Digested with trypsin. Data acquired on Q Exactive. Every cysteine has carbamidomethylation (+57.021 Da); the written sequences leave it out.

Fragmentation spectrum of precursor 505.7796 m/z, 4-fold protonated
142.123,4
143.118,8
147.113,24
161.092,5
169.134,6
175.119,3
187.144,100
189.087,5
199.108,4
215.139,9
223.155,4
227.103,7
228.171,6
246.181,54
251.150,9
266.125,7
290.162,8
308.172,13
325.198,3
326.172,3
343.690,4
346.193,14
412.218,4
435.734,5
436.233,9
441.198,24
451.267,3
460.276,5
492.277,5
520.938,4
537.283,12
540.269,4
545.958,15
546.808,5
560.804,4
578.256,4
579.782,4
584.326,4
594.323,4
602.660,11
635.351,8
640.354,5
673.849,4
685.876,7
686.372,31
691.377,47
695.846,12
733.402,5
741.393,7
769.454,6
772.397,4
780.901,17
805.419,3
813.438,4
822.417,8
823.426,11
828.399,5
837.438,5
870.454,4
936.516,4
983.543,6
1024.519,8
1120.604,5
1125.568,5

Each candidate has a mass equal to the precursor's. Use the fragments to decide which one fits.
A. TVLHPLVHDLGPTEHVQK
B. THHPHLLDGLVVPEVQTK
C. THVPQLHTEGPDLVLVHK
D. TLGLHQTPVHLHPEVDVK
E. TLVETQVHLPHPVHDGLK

D, peptide TLGLHQTPVHLHPEVDVK. Matched b and y fragment ions: 4 for A, 2 for B, 3 for C, 14 for D and 4 for E.

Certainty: very strong
Fragment ions: {"147.113": "y1", "187.144": "a2", "199.108": "int TP", "215.139": "b2", "223.155": "int LH-CO", "227.103": "int PE", "228.171": "y2-H2O", "246.181": "y2", "251.150": "int LH", "266.125": "int HQ", "308.172": "int GLH", "326.172": "int PEV", "343.690": "y6++", "412.218": "y7++", "436.233": "int GLHQ", "441.198": "int PEVD", "460.276": "y4", "540.269": "int PEVDV", "545.958": "y14+++", "584.326": "int PVHLH", "602.660": "y16+++", "635.351": "y11++", "640.354": "y17+++", "685.876": "y12++", "686.372": "y6", "733.402": "b7-H2O", "741.393": "y13-NH3++", "772.397": "b14-NH3++", "805.419": "y7-H2O", "823.426": "y7", "936.516": "y8"}